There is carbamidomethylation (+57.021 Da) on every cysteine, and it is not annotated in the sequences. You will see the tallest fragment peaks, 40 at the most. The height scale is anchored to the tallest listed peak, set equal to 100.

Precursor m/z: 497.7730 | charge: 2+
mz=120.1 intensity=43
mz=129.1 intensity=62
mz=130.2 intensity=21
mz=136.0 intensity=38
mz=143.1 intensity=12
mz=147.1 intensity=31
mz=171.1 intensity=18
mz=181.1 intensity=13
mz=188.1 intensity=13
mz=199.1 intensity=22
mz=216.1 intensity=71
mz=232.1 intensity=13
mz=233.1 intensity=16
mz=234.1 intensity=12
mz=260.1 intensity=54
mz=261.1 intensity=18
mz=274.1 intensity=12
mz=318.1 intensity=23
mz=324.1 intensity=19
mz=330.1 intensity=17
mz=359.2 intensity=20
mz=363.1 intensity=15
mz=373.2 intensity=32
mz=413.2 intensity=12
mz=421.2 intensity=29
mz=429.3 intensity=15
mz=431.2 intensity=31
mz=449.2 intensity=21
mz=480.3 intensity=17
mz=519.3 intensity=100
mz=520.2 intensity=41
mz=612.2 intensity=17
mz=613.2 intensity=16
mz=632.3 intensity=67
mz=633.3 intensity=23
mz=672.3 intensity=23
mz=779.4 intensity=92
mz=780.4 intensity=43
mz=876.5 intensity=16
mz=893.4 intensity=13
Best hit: TNFICVLK
Reliability: 99%
Alternative assignments: n/a
Modified residues: only the fixed ones | Error: -0.3 ppm | Intensity explained: 61% | Residues the ladder does not order: V6-L7
Peak assignments:
| m/z | ion |
|---|---|
| 147.1 | y1 |
| 359.2 | y3 |
| 519.3 | y4 |
| 632.3 | y5 |
| 779.4 | y6 |
| 893.4 | y7 |
| 216.1 | b2 |
| 363.1 | b3 |
| 129.1 | y1-H2O |
| 199.1 | b2-NH3 |
| 188.1 | a2 |
| 260.1 | y2 or y4 2+ |
| 120.1 | F immonium |
| 520.2 | y4 iso1 |
| 633.3 | y5 iso1 |
| 780.4 | y6 iso1 |

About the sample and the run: Taxonomy: Plasmodium berghei anka. Sample details: strain: ANKA. Expect fragment mass errors of up to 0.5 m/z.